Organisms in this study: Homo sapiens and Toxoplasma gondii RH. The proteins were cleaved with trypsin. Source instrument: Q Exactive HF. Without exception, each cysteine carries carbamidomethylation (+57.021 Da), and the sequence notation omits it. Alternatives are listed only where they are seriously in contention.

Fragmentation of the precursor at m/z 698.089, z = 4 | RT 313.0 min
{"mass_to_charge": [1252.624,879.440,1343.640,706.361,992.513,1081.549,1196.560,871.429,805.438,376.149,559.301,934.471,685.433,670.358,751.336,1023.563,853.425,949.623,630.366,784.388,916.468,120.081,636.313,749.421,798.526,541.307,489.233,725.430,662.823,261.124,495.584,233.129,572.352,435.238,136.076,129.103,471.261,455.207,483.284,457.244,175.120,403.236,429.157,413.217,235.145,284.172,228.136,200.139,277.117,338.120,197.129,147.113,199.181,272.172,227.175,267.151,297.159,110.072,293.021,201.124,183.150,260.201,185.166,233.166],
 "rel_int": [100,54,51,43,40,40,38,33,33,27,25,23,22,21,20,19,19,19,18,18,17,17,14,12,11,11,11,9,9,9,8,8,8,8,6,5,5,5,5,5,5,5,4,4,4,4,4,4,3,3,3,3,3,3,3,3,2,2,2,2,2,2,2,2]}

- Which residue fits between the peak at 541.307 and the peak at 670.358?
  Here the gap is 129.051, a match for glutamate (E) with its residue mass of 129.043.

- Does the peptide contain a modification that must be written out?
  No, nothing to report.

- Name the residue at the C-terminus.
  It is lysine (K).

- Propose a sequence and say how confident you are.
  KPPAFENSSPYDLFDFEVFGFAHK (secure, 99%)

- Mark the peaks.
  1343.640  y11
706.361  y6
1081.549  y9
1196.560  y10
871.429  b8
805.438  y7
376.149  PYD internal
559.301  y5
934.471  y8
670.358  b6
853.425  b8-H2O
784.388  b7
916.468  y8-H2O
120.081  F immonium
541.307  b5
489.233  PYDL internal
261.124  PY internal
233.129  PY-CO internal
136.076  Y immonium
129.103  y1-H2O
413.217  PPAF internal
284.172  y2
277.117  FE internal
147.113  y1
110.072  H immonium